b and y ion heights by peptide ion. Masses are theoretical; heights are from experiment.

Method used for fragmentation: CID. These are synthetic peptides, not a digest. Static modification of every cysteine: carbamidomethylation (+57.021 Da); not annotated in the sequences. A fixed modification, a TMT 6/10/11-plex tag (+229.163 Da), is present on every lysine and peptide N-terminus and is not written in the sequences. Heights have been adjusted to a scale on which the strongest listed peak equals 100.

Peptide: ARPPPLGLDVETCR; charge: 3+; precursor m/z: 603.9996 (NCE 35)
175.119;2 = y1
229.158;2 = b2^2
301.207;2 = b1
326.211;2 = b4^2
332.658;1 = y5^2
335.150;2 = y2
374.737;4 = b5^2
431.279;9 = b6^2
436.197;22 = y3
446.713;1 = y7^2
457.308;8 = b2
459.790;8 = b7^2
475.224;1 = y8^2
516.332;11 = b8^2
554.361;1 = b3
565.240;11 = y4
573.845;100 = b9^2
580.292;4 = y10^2
623.379;10 = b10^2
628.819;5 = y11^2
664.308;46 = y5
677.345;6 = y12^2
687.901;55 = b11^2
738.425;11 = b12^2
748.467;1 = b5
755.396;1 = y13^2
779.335;16 = y6
818.440;10 = b13^2
861.551;2 = b6
892.419;3 = y7
918.572;3 = b7
949.441;11 = y8
1031.656;1 = b8
1062.525;2 = y9
1159.578;3 = y10
1353.683;2 = y12

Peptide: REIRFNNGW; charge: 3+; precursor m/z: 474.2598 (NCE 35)
193.639;7 = b1^2
205.097;12 = y1
258.161;10 = b2^2
262.119;9 = y2
314.703;2 = b3^2
376.162;5 = y3
386.271;3 = b1
392.753;10 = b4^2
397.191;20 = y6^2
453.733;15 = y7^2
466.287;5 = b5^2
515.314;20 = b2
523.309;15 = b6^2
580.330;20 = b7^2
608.841;100 = b8^2
637.273;5 = y5
793.374;1 = y6
906.458;5 = y7
1035.501;1 = y8

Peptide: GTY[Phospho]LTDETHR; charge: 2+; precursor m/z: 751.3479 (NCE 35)
287.192;2 = b1
312.178;5 = y2
388.239;3 = b2
413.226;25 = y3
542.268;97 = y4
557.732;3 = y8^2
608.256;3 = y9^2
631.269;7 = b3
657.295;9 = y5
664.292;9 = b9^2
744.353;4 = b4
758.343;3 = y6
845.401;3 = b5
871.427;5 = y7
960.428;100 = b6
1089.470;21 = b7
1114.456;2 = y8
1190.518;3 = b8
1215.504;5 = y9
1327.577;13 = b9

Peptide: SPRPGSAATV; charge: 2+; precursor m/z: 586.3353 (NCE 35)
219.134;8 = y2
290.171;2 = y3
317.202;26 = b1
362.719;3 = b5^2
406.235;8 = b6^2
414.255;2 = b2
428.238;14 = y9^2
441.753;16 = b7^2
477.272;32 = b8^2
505.262;9 = y6
527.796;100 = b9^2
570.356;19 = b3
602.314;16 = y7
724.430;1 = b5
758.416;1 = y8
811.462;3 = b6
855.468;60 = y9
882.500;4 = b7
953.537;14 = b8
1054.584;3 = b9

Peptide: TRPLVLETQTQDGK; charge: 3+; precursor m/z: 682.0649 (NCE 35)
331.218;1 = b1
349.232;2 = b4^2
376.276;7 = y1
389.219;2 = y5^2
398.766;4 = b5^2
433.297;85 = y2
455.308;7 = b6^2
487.319;4 = b2
503.772;1 = y7^2
519.829;44 = b7^2
548.324;51 = y3
570.353;15 = b8^2
634.382;35 = b9^2
684.906;7 = b10^2
697.456;1 = b4
748.935;31 = b11^2
777.430;38 = y5
779.438;10 = y12^2
796.524;7 = b5
806.449;100 = b12^2
834.960;5 = b13^2
857.488;2 = y13^2
905.489;5 = y6
909.608;7 = b6
1006.537;9 = y7
1038.651;13 = b7
1135.579;2 = y8
1139.699;6 = b8
1267.757;6 = b9
1368.805;2 = b10

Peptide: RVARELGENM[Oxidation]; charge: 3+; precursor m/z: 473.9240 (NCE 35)
166.053;7 = y1
356.743;13 = b4^2
386.271;13 = b1
421.264;13 = b5^2
432.698;27 = y7^2
570.838;33 = b8^2
627.859;100 = b9^2

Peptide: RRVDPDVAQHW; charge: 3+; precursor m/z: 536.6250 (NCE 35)
205.097;1 = y1
271.690;2 = b2^2
321.224;2 = b3^2
342.156;3 = y2
378.177;2 = y6^2
378.738;100 = b4^2
484.777;9 = b6^2
569.830;2 = b8^2
633.859;11 = b9^2
640.320;3 = y5
641.441;1 = b3
702.389;20 = b10^2
756.468;2 = b4
852.400;24 = y7
853.521;10 = b5